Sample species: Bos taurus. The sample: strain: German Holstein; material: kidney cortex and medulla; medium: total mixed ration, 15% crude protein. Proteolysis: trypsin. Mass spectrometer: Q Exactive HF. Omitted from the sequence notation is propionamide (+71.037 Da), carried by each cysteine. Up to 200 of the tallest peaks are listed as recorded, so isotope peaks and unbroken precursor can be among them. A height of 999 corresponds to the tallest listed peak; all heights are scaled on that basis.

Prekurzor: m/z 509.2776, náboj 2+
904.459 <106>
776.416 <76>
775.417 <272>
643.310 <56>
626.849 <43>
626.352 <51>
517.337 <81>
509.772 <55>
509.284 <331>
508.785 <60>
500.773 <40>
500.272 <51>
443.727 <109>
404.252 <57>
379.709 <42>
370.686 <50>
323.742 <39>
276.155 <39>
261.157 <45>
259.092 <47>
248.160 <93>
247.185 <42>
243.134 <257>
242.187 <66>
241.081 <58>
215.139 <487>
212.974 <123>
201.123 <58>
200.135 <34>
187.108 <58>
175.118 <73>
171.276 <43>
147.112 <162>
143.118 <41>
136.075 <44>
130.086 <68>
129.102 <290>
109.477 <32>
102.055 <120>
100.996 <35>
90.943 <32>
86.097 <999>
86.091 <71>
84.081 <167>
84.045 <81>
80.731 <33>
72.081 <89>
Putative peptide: LEEELKEK
Probability: 99%
PTMs: none; Monoisotopic mass: 1016.5390 Da; Error: +1.6 ppm; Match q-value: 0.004; From protein: Early endosome antigen 1 (EEA1, A0AAA9T7M1); Protein's organism: Bos taurus; Measured neutral mass: 1016.541 Da; Residues the ladder does not order: none
Marked peaks:
84.05,immonium E-H2O
84.08,immonium K-NH3
86.10,immonium L/I
102.06,immonium E
129.10,y1-H2O+
130.09,y1-NH3+
147.11,y1+
215.14,a2+
241.08,internal EE-H2O
242.19,internal LK
243.13,b2+
259.09,internal EE
276.16,y2+
404.25,y3+
443.73,y7-H2O++
500.27,p-H2O++
500.77,p-H2O++ isotope
517.34,y4+
775.42,y6+
776.42,y6+ isotope
904.46,y7+